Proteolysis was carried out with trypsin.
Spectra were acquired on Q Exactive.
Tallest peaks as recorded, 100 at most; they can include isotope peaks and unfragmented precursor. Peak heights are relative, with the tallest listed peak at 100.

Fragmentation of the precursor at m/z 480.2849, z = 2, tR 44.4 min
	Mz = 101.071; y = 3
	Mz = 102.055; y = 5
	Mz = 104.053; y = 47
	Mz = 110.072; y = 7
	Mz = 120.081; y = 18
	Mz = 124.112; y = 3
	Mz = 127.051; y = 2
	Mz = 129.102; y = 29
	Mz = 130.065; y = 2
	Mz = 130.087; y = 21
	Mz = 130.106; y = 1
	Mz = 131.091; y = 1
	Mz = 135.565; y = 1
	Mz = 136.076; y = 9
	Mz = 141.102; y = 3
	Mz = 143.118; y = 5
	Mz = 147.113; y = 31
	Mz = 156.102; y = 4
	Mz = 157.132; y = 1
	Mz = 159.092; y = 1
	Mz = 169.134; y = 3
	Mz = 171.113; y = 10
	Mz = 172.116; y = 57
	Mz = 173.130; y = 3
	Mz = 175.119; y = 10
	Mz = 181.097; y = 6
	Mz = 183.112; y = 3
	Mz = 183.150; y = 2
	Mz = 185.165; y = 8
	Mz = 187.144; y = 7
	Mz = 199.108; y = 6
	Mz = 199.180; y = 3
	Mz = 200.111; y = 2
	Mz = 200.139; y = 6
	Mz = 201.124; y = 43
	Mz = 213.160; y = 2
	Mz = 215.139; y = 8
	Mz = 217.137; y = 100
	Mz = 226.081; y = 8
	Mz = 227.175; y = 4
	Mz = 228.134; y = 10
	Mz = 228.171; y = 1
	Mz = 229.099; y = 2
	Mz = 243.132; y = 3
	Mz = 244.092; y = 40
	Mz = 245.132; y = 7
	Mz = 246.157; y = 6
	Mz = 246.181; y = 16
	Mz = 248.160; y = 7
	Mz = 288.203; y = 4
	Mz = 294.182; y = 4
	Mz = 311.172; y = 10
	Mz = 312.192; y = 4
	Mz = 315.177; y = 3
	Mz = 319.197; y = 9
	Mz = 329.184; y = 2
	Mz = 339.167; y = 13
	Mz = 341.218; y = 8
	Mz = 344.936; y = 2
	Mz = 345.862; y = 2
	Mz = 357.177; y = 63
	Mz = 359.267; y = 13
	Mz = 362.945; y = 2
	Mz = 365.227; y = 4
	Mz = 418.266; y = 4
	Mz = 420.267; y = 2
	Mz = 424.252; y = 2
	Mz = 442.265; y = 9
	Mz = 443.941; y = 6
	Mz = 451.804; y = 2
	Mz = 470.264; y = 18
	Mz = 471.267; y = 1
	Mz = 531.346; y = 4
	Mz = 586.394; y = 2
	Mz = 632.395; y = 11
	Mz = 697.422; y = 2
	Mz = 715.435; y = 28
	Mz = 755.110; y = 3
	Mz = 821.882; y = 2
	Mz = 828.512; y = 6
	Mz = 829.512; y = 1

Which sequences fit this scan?
1) MIENIIVK | near certain, 99%

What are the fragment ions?
217.137 -> a2 | 357.177 -> internal IEN | 104.053 -> imm(M) | 147.113 -> y1 | 129.102 -> y1-18 | 715.435 -> y6 | 130.087 -> y1-17 | 470.264 -> internal IENI | 246.181 -> y2 | 339.167 -> internal IEN-18 | 359.267 -> y3 | 341.218 -> internal NII | 245.132 -> b2 | 828.512 -> y7 | 102.055 -> imm(E) | 586.394 -> y5 | 697.422 -> y6-18 | 228.171 -> y2-18 | 471.267 -> internal IENI+i | 829.512 -> y7+i | 131.091 -> y1-17+i | 130.106 -> y1-18+i

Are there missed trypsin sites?
No site was missed.

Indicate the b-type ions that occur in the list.
b2.